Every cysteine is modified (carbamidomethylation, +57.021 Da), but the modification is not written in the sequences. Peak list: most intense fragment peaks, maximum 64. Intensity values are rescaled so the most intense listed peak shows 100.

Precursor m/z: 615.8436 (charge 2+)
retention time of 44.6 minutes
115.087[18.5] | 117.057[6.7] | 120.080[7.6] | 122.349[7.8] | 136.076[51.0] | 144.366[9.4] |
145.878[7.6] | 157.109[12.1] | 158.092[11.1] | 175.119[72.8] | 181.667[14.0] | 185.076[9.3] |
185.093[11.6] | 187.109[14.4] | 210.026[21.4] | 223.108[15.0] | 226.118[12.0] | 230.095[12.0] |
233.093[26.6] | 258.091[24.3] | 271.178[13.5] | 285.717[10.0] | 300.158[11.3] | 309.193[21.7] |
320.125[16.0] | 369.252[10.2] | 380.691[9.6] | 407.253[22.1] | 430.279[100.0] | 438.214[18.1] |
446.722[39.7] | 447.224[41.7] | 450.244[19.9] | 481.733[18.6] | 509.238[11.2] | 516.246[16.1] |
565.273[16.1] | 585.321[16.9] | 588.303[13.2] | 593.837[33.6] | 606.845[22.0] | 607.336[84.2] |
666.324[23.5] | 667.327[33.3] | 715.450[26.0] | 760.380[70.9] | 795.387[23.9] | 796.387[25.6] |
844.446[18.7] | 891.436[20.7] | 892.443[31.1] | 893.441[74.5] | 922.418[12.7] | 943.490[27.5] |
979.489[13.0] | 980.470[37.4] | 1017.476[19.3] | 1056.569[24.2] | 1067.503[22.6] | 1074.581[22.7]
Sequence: RTEEVQTVLR (90%)
Modified residues: none
Precursor mass error: -0.1 ppm
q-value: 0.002
Taxon: Mycobacterium tuberculosis
Neutral mass: 1229.673 Da
Fragment annotation: 607.336 -> precursor-NH3 2+; 175.119 -> y1; 943.490 -> b8; 715.450 -> y6; 1056.569 -> b9; 1074.581 -> y9; 606.845 -> precursor-H2O 2+; 516.246 -> b4; 271.178 -> y2-NH3; 157.109 -> y1-H2O; 158.092 -> y1-NH3
Further peaks fit a co-eluting peptide: YSSPQTDFQR, charge 2, m/z 614.78; its peaks: 450.244 -> y3; 565.273 -> y4; 666.324 -> y5; 891.436 -> y7

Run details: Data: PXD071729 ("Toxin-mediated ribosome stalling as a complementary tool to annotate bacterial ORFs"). The sample was sourced from Mycobacterium tuberculosis H37Rv. The protein sample was treated with trypsin for digestion. The instrument in this experiment was Orbitrap Eclipse.